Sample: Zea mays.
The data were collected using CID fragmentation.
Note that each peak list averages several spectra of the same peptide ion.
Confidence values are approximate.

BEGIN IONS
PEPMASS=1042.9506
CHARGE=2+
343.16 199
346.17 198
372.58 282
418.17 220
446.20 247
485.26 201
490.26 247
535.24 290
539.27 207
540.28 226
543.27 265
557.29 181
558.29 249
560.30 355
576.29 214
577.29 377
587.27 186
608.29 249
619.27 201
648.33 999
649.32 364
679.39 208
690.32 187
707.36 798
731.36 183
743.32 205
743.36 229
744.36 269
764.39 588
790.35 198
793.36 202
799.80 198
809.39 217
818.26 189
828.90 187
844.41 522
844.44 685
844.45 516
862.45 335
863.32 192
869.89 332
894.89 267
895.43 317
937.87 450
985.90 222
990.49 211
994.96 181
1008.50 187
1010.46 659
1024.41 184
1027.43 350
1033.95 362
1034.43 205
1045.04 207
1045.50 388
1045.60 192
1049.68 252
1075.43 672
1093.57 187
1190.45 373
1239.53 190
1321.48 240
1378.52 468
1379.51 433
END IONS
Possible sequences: {"VLFEAFGMDPDDESC[Carbamidomethyl]QPK": "90%"}
Molecular formula: C90H133N21O32S2
Calculated monoisotopic mass: 2083.8867 Da
Explained intensity: 30%
Order taken from the database: V1-F3, E4-A5, P10-E13, S14-K18
Interpreted peaks: 560.30 b5 | 619.27 y5 | 707.36 b6 | 764.39 b7 | 863.32 y15^2+ | 895.43 b8 | 1010.46 b9 | 1033.95 p-18^2+ | 1034.43 p-17^2+ | 1075.43 y9 | 1190.45 y10 | 1321.48 y11 | 1378.52 y12 | 1379.51 y12 iso1